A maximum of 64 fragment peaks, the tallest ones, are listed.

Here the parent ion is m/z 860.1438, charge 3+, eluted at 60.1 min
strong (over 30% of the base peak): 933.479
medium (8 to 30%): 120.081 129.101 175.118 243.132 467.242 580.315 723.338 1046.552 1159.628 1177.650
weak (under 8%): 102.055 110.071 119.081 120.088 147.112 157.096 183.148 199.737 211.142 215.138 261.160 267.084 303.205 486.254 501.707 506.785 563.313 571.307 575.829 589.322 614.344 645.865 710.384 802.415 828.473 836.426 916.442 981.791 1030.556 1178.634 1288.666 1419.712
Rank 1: VGLTDKTLTTFIELLPLC(cam)SSTLR, probability 0.99
PTMs: carbamidomethylation on C18
Backbone bonds with an ion: 14 of 22
From protein: Leucine-rich repeat-containing protein 71 (LRRC71, Q8N4P6)
Protein positions: 176-198
Species: Homo sapiens
Fragment annotation: 933.479 y8 | 120.081 immonium F | 1177.650 b11 | 1046.552 y9 | 467.242 y8++ | 1159.628 y10 | 243.132 int. IE | 175.118 y1 | 723.338 y6 | 129.101 a2 | 580.315 b11-H2O++ | 1030.556 b10 | 589.322 b11++ | 710.384 b13++ | 183.148 int. LP-CO | 916.442 y8-NH3 | 563.313 y5 | 215.138 int. LT | 506.785 b10-H2O++ | 1288.666 y11 | 645.865 b12++ | 102.055 immonium E | 211.142 int. LP | 614.344 b6 | 486.254 b5 | 828.473 b8 | 836.426 y7 | 157.096 b2 | 261.160 int. FI

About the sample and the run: This sample is of Homo sapiens origin. Proteins were digested with trypsin. Fragmentation | HCD.